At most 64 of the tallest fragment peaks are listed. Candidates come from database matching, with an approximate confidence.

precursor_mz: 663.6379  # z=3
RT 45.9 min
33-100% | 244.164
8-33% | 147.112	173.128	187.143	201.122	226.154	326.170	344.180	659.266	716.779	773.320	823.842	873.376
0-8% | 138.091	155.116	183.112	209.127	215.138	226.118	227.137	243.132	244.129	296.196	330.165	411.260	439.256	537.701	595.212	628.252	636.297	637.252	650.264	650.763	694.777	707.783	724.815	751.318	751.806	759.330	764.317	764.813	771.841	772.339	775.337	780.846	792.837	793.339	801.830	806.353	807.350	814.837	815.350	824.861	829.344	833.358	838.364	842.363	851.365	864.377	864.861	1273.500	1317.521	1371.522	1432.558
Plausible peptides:
  VTIDKDNSTIVEGYGDPK and a calcium ion in place of two protons (+37.947 Da), position not fixed by the fragments	possible
Ion assignments: {"147.112": "y_1", "173.128": "a_2", "183.112": "b_2-H2O", "187.143": "internal-TI-CO", "201.122": "b_2", "215.138": "internal-TI", "226.154": "y_2-H2O", "227.137": "y_2-NH3", "244.129": "internal-DK", "244.164": "y_2", "296.196": "b_3-H2O", "330.165": "internal-TID", "636.297": "y_6", "650.763": "y_12-NH3 2+", "771.841": "y_14-H2O 2+", "772.339": "y_14-H2O 2+ isotope", "780.846": "y_14 2+", "807.350": "b_15-NH3 2+", "829.344": "y_15-H2O 2+", "838.364": "y_15 2+", "864.377": "b_16-H2O 2+", "864.861": "b_16-NH3 2+", "873.376": "b_16 2+"}

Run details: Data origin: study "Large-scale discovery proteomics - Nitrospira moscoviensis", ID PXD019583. The sample originates from Nitrospira moscoviensis. Recorded for this sample: run type: fraction series; strain: M-1; genome: NZ_CP011801.1; material: cells; medium: NOB mineral salts medium with nitrite; setting: membrane bioreactor, steady state; extract: soluble protein fraction, high pH reversed-phase fractionated; fraction: high pH fraction 2. The proteins had been digested by trypsin. MS/MS acquired on Q Exactive.